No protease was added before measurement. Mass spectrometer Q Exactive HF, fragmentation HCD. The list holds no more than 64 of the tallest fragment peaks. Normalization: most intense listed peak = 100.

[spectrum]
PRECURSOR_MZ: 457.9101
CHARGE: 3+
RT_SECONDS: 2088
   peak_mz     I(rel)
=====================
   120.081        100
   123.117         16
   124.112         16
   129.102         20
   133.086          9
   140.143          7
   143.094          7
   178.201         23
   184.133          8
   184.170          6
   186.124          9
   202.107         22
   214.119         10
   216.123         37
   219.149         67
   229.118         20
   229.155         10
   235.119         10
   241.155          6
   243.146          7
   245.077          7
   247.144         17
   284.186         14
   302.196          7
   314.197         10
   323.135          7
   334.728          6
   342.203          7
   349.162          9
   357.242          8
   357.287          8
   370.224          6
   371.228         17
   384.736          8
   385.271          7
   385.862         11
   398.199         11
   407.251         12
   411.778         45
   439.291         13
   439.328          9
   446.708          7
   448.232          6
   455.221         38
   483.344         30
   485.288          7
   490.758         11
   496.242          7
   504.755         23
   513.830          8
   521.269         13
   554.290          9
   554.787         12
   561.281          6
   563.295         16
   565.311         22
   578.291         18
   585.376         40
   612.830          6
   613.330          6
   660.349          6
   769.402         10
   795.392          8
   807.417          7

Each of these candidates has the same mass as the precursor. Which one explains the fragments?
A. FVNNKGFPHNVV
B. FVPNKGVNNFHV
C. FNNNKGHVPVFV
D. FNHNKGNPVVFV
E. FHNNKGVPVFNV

The answer is A. b and y ion matches: 9 for A, 3 for B, 3 for C, 4 for D and 1 for E.

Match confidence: 0.99
Labelled peaks: 120.081 Imm-F; 219.149 a2; 565.311 y5; 578.291 b10^2; 247.144 b2; 563.295 y10^2; 521.269 b9^2; 554.787 y10-NH3^2; 769.402 y7; 349.162 internal PHN; 807.417 b7; 613.330 y11^2+i; 660.349 b6; 612.830 y11^2; 448.232 internal PHNV